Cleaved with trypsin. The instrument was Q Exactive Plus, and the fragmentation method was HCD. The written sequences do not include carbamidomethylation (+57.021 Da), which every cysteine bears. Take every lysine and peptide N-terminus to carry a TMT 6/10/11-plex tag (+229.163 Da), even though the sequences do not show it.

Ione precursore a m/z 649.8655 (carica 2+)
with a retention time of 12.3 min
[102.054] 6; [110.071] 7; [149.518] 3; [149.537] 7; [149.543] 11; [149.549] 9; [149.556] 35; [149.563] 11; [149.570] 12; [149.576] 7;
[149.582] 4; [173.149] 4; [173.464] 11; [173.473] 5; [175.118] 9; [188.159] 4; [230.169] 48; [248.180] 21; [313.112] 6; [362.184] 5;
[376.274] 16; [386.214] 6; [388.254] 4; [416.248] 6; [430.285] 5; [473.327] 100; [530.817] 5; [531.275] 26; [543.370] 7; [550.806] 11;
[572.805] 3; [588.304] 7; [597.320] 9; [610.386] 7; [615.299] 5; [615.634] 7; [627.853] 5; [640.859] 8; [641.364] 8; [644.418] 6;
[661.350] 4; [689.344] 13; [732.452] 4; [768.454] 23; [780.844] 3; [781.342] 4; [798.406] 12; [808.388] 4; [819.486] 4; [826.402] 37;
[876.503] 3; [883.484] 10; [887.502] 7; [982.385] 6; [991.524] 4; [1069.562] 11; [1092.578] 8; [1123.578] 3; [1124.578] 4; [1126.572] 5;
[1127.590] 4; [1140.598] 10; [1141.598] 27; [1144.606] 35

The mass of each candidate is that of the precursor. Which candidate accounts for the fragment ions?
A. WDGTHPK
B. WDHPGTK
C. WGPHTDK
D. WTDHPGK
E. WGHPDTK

Result: A, WDGTHPK.

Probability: 0.99
Fragment ions: 376.274 is y1, 473.327 is y2, 610.386 is y3, 768.454 is y5, 883.484 is y6, 416.248 is b1, 531.275 is b2, 689.344 is b4, 826.402 is b5, 808.388 is b5-H2O, 388.254 is a1, 661.350 is a4, 798.406 is a5, 640.859 is parent-H2O²⁺, 110.071 is immonium H, 230.169 is tag ion, 641.364 is parent-H2O²⁺ isotope